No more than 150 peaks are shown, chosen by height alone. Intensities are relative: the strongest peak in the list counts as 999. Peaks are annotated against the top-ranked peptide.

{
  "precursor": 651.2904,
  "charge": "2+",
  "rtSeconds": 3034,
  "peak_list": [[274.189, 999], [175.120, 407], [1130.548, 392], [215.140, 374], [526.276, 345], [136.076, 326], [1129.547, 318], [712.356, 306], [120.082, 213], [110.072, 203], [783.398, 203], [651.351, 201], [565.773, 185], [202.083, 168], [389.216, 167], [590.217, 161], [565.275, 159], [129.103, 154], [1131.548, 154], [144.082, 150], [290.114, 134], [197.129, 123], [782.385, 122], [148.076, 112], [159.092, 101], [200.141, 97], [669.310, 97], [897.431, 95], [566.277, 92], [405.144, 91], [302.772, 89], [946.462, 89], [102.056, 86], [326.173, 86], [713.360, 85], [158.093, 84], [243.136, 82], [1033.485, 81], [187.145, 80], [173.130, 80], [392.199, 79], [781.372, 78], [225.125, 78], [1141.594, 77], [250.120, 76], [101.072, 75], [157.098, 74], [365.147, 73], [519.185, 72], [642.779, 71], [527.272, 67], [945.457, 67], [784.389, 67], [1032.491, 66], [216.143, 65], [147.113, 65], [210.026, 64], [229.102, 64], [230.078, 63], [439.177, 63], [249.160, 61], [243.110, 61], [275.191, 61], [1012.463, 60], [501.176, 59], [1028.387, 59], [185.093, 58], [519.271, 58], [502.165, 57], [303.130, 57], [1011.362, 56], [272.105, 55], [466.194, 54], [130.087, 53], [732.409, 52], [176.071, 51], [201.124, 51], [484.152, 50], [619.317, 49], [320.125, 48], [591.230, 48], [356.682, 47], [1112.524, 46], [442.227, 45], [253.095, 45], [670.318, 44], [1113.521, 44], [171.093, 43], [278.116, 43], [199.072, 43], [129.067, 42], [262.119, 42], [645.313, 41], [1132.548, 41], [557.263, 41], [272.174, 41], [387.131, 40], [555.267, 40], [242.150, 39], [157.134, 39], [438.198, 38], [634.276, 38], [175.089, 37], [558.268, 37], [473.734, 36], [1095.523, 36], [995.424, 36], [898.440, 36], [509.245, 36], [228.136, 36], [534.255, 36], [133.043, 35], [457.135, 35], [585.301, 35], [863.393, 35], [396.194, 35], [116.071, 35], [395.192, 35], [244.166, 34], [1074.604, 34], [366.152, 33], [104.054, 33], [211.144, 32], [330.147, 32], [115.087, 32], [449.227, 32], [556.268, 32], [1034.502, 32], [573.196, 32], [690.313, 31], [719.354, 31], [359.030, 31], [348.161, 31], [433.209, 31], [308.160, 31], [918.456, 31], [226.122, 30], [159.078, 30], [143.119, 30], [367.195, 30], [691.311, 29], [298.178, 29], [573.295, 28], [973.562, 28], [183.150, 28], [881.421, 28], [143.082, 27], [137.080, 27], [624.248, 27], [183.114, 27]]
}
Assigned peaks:
274.189  y2
175.120  y1
526.276  y4
712.356  y5
120.082  imm. F
110.072  imm. H
783.398  y6
202.083  int. ND-CO
389.216  y3
590.217  b5
290.114  b2
148.076  a1
159.092  imm. W
897.431  y7
405.144  b3
713.360  y5+i
158.093  y1-NH3
392.199  y6²⁺
519.185  b4
642.779  precursor-NH3²⁺
230.078  int. ND
439.177  int. WHD
275.191  y2+i
1012.463  y8
501.176  b4-H2O
1028.387  b8
502.165  b4-NH3
1011.362  b8-NH3
272.105  b2-H2O
176.071  b1
356.682  y5²⁺
253.095  int. HD
262.119  a2
387.131  b3-H2O
995.424  y8-NH3
898.440  y7+i
509.245  y4-NH3
449.227  y7²⁺
573.196  b5-NH3
Ranking:
1. [Formyl]-FNDNAWHDVR, probability 0.85
Calculated monoisotopic mass: 1300.5585 Da
Mass error: +5.9 ppm
Cleavages seen: 9 of 9
Order taken from the database: none

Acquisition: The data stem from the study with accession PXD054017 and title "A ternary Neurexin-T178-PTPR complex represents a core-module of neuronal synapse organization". Species listed for the study: Mus musculus and Rattus norvegicus. Proteins were subjected to digestion with trypsin. MS/MS fragmentation: HCD.